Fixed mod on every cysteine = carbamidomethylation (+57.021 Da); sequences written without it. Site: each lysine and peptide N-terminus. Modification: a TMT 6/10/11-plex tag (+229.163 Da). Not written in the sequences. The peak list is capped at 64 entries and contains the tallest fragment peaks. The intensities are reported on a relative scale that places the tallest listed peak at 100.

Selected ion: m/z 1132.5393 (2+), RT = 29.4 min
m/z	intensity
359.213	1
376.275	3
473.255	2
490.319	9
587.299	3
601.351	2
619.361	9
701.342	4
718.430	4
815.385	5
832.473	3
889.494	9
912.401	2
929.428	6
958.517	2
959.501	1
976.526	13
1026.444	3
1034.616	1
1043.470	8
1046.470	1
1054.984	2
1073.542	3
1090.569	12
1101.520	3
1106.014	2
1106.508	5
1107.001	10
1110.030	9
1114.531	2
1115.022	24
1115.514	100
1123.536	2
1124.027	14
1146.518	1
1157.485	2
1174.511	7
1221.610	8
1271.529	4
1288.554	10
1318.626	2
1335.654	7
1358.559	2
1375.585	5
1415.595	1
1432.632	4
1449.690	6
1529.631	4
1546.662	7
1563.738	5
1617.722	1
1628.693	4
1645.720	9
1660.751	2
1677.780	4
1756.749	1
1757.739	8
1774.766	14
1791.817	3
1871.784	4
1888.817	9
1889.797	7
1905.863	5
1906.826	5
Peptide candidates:
1. ENNNNNNMNSGNVENK | high
Error: -0.6 ppm
Intensity explained: 59%
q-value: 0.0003
Protein match: carbamoyl-phosphate synthase (ammonia) (PF3D7_1308200, Q8IEN3)
Organism: Plasmodium falciparum
Neutral mass: 2263.064 Da
Fragment assignments:
359.213  b1+
376.275  y1+
473.255  b2+
490.319  y2+
587.299  b3+
601.351  y3-H2O+
619.361  y3+
701.342  b4+
718.430  y4+
815.385  b5+
832.473  y5+
889.494  y6+
912.401  b6-NH3+
929.428  b6+
958.517  y7-H2O+
959.501  y7-NH3+
976.526  y7+
1026.444  b7-NH3+
1043.470  b7+
1073.542  y8-NH3+
1090.569  y8+
1123.536  prec-H2O++
1124.027  prec-NH3++
1146.518  a8+
1157.485  b8-NH3+
1174.511  b8+
1221.610  y9+
1271.529  b9-NH3+
1288.554  b9+
1318.626  y10-NH3+
1335.654  y10+
1358.559  b10-NH3+
1375.585  b10+
1449.690  y11+
1529.631  b12-NH3+
1546.662  b12+
1563.738  y12+
1617.722  a13+
1628.693  b13-NH3+
1645.720  b13+
1660.751  y13-NH3+
1677.780  y13+
1756.749  b14-H2O+
1757.739  b14-NH3+
1774.766  b14+
1791.817  y14+
1871.784  b15-NH3+
1888.817  b15+
1905.863  y15+

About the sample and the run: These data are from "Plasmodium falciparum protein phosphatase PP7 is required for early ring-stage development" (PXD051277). The material is from Plasmodium falciparum 3D7. Sample conditions: strain: 3D7 DiCre PP7-HA:loxP; material: schizonts (saponin-lysed parasite pellet); medium: RPMI 1640 with Albumax II in human erythrocytes; extract: SMOAC phosphopeptide enrichment, basic reversed-phase fractionation; tmt channels: vehicle (DMSO) vs rapamycin-induced PP7 disruption, 5 each; fraction: fraction 4. The enzyme used for digestion was trypsin. Spectra were acquired by CID fragmentation; the instrument was Orbitrap Eclipse.